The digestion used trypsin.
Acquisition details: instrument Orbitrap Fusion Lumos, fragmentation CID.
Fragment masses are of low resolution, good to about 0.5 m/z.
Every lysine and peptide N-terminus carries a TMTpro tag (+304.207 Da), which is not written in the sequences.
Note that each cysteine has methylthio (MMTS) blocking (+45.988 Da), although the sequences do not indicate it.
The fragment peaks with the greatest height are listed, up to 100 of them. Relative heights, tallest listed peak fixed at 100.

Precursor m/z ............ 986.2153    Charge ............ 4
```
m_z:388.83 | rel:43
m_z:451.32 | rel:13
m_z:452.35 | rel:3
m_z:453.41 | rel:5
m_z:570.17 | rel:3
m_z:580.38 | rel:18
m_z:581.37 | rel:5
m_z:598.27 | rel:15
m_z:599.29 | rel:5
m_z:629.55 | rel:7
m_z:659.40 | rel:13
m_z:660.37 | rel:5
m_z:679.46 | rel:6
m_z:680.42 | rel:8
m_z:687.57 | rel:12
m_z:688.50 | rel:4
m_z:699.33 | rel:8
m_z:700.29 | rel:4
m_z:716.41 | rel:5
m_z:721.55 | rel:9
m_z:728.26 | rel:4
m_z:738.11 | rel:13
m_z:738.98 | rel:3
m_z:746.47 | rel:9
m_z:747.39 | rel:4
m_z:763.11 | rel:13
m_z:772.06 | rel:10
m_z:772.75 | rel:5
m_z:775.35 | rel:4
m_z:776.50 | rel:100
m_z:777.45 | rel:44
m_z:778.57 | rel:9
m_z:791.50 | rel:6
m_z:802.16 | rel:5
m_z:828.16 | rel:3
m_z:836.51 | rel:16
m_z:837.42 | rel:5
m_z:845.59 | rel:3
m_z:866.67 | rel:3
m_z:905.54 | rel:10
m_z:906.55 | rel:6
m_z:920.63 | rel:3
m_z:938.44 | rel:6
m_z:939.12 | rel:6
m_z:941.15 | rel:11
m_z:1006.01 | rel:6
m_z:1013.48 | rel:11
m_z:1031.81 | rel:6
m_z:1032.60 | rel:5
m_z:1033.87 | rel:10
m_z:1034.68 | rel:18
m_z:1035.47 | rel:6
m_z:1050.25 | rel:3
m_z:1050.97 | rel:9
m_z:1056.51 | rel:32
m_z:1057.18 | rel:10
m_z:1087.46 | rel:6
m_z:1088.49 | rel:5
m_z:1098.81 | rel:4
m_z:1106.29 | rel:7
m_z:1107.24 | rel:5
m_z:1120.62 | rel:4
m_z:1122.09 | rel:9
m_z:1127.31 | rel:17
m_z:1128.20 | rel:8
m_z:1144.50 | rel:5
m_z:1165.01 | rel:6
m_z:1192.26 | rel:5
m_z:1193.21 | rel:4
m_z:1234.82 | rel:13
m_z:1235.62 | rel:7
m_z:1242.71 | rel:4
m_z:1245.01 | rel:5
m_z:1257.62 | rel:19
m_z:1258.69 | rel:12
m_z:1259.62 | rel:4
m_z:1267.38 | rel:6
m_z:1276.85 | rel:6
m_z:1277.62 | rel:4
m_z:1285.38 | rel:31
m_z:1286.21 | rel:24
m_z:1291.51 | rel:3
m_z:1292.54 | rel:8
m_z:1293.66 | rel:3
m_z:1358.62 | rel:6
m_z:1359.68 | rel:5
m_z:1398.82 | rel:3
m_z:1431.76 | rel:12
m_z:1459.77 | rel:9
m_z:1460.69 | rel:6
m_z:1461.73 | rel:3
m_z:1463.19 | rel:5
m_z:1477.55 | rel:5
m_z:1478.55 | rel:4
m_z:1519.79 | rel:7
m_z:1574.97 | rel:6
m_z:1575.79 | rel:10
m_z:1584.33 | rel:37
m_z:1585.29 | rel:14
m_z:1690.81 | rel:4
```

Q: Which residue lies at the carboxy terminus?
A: K, that is, lysine.

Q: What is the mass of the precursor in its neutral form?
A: First m/z − 1.00728, then × 4: 3940.832 Da.

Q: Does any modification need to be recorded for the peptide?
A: No modifications to list.

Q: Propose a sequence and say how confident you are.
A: GPAESPDEGITTTEGEGECEQTPEELEPVEK 99%

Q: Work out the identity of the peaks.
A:
* 388.83 = y4 2+
* 451.32 = y1
* 452.35 = y1 M+1
* 580.38 = y2
* 581.37 = y2 M+1
* 659.40 = b4
* 660.37 = b4 M+1
* 679.46 = y3
* 687.57 = y9 2+
* 738.11 = y10 2+
* 746.47 = b5
* 747.39 = b5 M+1
* 776.50 = y4
* 777.45 = y4 M+1
* 905.54 = y5
* 906.55 = y5 M+1
* 938.44 = b16 2+
* 941.15 = y13 2+
* 1033.87 = y15 2+
* 1087.46 = b8
* 1088.49 = b8 M+1
* 1127.31 = y17 2+
* 1144.50 = b9
* 1234.82 = b21 2+
* 1257.62 = b10
* 1276.85 = y8
* 1285.38 = b22 2+
* 1292.54 = y20 2+
* 1358.62 = b11
* 1359.68 = b11 M+1
* 1431.76 = a12
* 1459.77 = b12
* 1460.69 = b12 M+1

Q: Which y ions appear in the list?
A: y1, y2, y3, y4, y5, y8, y9, y10, y13, y15, y17 and y20.